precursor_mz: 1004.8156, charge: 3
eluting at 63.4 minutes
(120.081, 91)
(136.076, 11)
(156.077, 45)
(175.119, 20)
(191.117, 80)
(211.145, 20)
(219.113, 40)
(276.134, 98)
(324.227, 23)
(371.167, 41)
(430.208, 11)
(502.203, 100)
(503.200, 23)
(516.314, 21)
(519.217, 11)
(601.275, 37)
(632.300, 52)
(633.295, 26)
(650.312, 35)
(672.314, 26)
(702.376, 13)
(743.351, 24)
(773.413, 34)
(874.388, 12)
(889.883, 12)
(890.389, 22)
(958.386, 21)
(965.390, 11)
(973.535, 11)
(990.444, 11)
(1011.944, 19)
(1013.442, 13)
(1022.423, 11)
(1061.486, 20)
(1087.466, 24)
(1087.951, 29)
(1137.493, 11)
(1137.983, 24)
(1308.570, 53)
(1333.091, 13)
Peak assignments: {"imm(F)": 120.081, "imm(Y)": 136.076, "y1+": 156.077, "int. IP": 211.145, "int. IPI": 324.227, "y3+": 371.167, "y4+": 502.203, "b5-H2O+": 519.217, "y5+": 601.275, "b6-H2O+": 632.300, "b6-NH3+": 633.295, "b6+": 650.312, "y6+": 672.314, "y7+": 743.351, "y8+": 874.388, "b9+": 973.535, "y12+": 1308.570}
Possible peptides:
- QTYSGIPIIVANMDTVGTFEMAAVMSQH as its M+1 isotope: 80%
- QTYSGIPIIVAN(+0.98)MDTVGTFEMAAVMSQH: 5%
The extra dalton could be deamidation or an isotope peak.
Protein's organism: Homo sapiens

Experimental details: Sample origin: Homo sapiens. Fragmentation used: HCD.